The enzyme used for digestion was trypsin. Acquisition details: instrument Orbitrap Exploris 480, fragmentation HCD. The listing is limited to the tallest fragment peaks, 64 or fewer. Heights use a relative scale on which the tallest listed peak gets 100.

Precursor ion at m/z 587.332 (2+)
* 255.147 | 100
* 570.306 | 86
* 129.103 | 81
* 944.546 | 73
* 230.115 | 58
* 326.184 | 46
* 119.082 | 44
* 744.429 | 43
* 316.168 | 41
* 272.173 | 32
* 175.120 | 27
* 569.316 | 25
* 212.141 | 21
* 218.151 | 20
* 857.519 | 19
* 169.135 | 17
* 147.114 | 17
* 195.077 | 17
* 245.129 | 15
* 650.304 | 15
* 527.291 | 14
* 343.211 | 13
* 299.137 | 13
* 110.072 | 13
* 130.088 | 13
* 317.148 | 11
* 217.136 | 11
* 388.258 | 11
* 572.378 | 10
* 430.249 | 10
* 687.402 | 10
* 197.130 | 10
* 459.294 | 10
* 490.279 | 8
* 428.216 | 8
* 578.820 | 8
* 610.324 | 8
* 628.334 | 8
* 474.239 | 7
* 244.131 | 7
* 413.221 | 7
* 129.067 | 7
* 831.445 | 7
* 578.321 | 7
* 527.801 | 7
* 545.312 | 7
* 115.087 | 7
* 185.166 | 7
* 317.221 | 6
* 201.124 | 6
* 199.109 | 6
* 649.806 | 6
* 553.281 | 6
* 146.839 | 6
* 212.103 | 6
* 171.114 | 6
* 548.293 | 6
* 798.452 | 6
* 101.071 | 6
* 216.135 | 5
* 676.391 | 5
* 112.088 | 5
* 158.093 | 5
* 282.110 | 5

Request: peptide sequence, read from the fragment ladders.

From precursor m/z 587.332 and charge 2+, the neutral mass comes to 1172.649 Da.

y series, C-terminal residue first, counted from water plus a proton (19.018):
y1 147.114: +128.096 = K
y2 218.151: +71.037 = A
y3 317.221: +99.070 = V
y4 388.258: +71.037 = A
y5 459.294: +71.036 = A
y6 572.378: +113.084 = L/I
y7 687.402: +115.024 = D
y8 744.429: +57.027 = G
y9 857.519: +113.090 = L/I
y10 944.546: +87.027 = S
The whole peptide (MH+) lies 229.11 above the last y ion, matching a mass that would fit Q + T

In the b series, reading runs from the N-terminus and begins at a proton (1.007):
b2 230.115: +229.108 = a mass that would fit Q + T
b3 317.148: +87.033 = S

These steps get as far as (229.108 Da)SLGDLAAVAK, leaving the gaps open. L is written for L/I.

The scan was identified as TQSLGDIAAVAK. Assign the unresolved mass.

229.108 Da is TQ, whose residues add up to 229.106.
Total: 1172.640 Da calculated, 1172.649 Da from the precursor.

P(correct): 0.99
Labelled peaks:
| m/z | ion |
|---|---|
| 147.114 | y1 |
| 218.151 | y2 |
| 317.221 | y3 |
| 388.258 | y4 |
| 459.294 | y5 |
| 572.378 | y6 |
| 687.402 | y7 |
| 744.429 | y8 |
| 857.519 | y9 |
| 944.546 | y10 |
| 230.115 | b2 |
| 317.148 | b3 |
| 129.103 | y1-H2O |
| 130.088 | y1-NH3 |
| 201.124 | y2-NH3 |
| 527.801 | y11-H2O 2+ |
| 212.103 | b2-H2O |
| 299.137 | b3-H2O |
| 578.321 | precursor-H2O 2+ |
| 578.820 | precursor-NH3 2+ |
| 101.071 | Q immonium |